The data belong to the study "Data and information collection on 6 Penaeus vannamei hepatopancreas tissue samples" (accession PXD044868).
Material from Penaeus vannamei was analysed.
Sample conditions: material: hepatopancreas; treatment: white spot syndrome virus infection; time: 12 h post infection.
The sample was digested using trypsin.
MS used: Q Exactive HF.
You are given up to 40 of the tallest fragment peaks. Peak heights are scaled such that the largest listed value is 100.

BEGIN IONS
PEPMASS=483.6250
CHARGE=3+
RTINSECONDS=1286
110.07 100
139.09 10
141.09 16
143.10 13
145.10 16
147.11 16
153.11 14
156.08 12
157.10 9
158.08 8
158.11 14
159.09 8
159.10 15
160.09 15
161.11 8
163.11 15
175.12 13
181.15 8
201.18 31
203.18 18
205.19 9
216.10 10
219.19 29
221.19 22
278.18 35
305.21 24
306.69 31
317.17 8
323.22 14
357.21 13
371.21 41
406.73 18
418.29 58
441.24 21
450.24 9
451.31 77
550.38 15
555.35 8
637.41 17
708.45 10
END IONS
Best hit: [iTRAQ8plex]-LHGEASVK[iTRAQ8plex]
ID confidence: 0.99
PTMs: an iTRAQ 8-plex tag on the N-terminus and an iTRAQ 8-plex tag on K8
Molecular formula: C50[13C]14H109N17[15N]2O18
Bonds covered: 7 of 7
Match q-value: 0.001
Protein's organism: Penaeus vannamei
Neutral mass: 1447.853 Da
Stretches of unproven order: none
What each peak is: 451.31 y1, 550.38 y2, 637.41 y3, 708.45 y4, 418.29 b1, 555.35 b2, 278.18 b2++, 306.69 b3++, 371.21 b4++, 406.73 b5++, 450.24 b6++, 441.24 b6-H2O++, 110.07 immonium H, 305.21 intact tag